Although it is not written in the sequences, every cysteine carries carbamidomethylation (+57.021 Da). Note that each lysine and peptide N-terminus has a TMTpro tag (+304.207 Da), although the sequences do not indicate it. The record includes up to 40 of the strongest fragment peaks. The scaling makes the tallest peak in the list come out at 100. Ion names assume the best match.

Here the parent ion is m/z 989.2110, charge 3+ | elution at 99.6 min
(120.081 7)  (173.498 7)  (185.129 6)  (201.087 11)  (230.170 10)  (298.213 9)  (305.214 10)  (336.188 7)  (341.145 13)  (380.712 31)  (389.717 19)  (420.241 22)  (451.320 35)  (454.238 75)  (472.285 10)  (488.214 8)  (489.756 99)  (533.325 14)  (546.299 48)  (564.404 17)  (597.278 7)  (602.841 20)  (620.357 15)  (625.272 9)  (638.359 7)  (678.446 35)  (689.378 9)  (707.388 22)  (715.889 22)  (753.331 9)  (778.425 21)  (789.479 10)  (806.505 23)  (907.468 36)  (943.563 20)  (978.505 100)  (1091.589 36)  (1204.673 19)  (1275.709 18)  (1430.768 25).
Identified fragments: 451.320 = y1 +K | 564.404 = y2 +L | 678.446 = y3 +N | 806.505 = y4 +Q | 943.563 = y5 +H | 472.285 = y5^2+ | 602.841 = y7^2+ +NF | 1430.768 = y9 +PE | 715.889 = y9^2+ | 420.241 = b1 +D | 533.325 = b2 +L | 620.357 = b3 +S | 707.388 = b4 +S | 778.425 = b5 +A | 907.468 = b6 +E | 978.505 = b7 +A | 1091.589 = b8 +I | 1204.673 = b9 +L | 1275.709 = b10 +A | 789.479 = y4-NH3 | 689.378 = b4-H2O | 185.129 = int AI | 201.087 = int AE | 298.213 = int AIL | 341.145 = int PEN | 488.214 = int FPEN | 625.272 = int PENFH | 753.331 = int PENFHQ | 120.081 = Imm-F | 305.214 = intact tag
Ranking:
1. DLSSAEAILALFPENFHQNLK [99%]
Mods: only the fixed ones
Elemental formula: C123[13C]14H215N29[15N]4O39
Calculated monoisotopic mass: 2964.6206 Da
Mass error: -3.2 ppm
Matched intensity: 66%
Cleavages seen: 17 of 20
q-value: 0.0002
Protein: COMM domain containing 9 (Commd9, Q3MIE7)
Residues: 88-108

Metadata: Species sampled: Rattus norvegicus. Sample conditions: material: whole brain. Proteins were subjected to digestion with trypsin. Run on Orbitrap Fusion, fragmented with HCD.